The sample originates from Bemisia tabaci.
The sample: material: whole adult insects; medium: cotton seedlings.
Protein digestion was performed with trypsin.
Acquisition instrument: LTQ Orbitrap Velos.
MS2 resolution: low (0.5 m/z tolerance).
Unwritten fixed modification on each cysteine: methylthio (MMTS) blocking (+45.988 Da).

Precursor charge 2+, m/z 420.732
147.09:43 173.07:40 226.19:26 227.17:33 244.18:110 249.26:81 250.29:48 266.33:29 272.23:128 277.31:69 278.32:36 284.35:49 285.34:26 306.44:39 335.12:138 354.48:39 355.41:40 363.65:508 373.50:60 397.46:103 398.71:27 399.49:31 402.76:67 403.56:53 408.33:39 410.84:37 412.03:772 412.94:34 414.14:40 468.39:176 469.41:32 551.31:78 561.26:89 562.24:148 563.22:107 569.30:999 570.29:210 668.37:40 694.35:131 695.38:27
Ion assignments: 147.09 -> y1 +K; 284.35 -> y2 +H; 397.46 -> y3 +I; 468.39 -> y4 +A; 569.30 -> y5 +T; 668.37 -> y6 +V; 335.12 -> y6++; 363.65 -> y7++ +G; 173.07 -> b2 +DG; 272.23 -> b3 +V; 694.35 -> b7; 266.33 -> y2-H2O; 244.18 -> a3; 412.03 -> p-H2O++; 469.41 -> y4 iso1; 570.29 -> y5 iso1; 695.38 -> b7 iso1
What it could be:
* DGVTAIHK: very strong
Modifications: none | Share of listed intensity explained: 74% | Bond coverage: 7 of 7 | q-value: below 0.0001 | Protein: AAA+ ATPase domain-containing protein (BEMITA_LOCUS1463, A0A9P0A154) | Protein positions: 389-396 | Taxon: Bemisia tabaci | Neutral mass: 839.449 Da | Stretches of unproven order: none